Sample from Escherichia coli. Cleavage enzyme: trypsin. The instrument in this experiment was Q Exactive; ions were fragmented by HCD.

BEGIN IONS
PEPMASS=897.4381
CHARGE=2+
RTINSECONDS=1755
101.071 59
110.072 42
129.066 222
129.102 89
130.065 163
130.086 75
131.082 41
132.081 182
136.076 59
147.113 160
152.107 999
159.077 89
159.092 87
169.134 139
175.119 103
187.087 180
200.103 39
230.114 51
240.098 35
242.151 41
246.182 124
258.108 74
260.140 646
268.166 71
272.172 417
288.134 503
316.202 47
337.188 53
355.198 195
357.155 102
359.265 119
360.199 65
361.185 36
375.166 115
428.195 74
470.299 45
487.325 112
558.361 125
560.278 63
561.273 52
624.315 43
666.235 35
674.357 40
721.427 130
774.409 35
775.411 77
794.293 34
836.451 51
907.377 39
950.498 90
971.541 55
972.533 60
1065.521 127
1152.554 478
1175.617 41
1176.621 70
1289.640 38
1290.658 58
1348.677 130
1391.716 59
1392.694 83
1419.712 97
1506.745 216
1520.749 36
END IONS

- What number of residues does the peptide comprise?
  15 residues.

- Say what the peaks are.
  - 147.113: y1 +K
- 246.182: y2 +V
- 359.265: y3 +L
- 487.325: y4 +Q
- 558.361: y5 +A
- 721.427: y6 +Y
- 836.451: y7 +D
- 950.498: y8 +N
- 1065.521: y9 +D
- 1152.554: y10 +S
- 1348.677: y11 +K[+68.0262]
- 1419.712: y12 +A
- 1506.745: y13 +S
- 288.134: b2 +TW
- 375.166: b3 +S
- 129.102: y1-H2O
- 130.086: y1-NH3
- 470.299: y4-NH3
- 357.155: b3-H2O
- 428.195: b4-H2O
- 624.315: b5-H2O
- 260.140: a2
- 131.082: SA-CO internal
- 159.077: SA internal
- 200.103: AQ internal
- 242.151: QL internal
- 268.166: AK[+68.0262] internal
- 337.188: SAK[+68.0262]-H2O internal
- 355.198: SAK[+68.0262] internal
- 101.071: immonium Q
- 136.076: immonium Y
- 159.092: immonium W

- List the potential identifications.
  TWSAK[+68.0262]SDNDYAQLVK (confidence 0.99)

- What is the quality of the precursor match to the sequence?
  m/z (calc) = 897.4389; error = -0.9 ppm.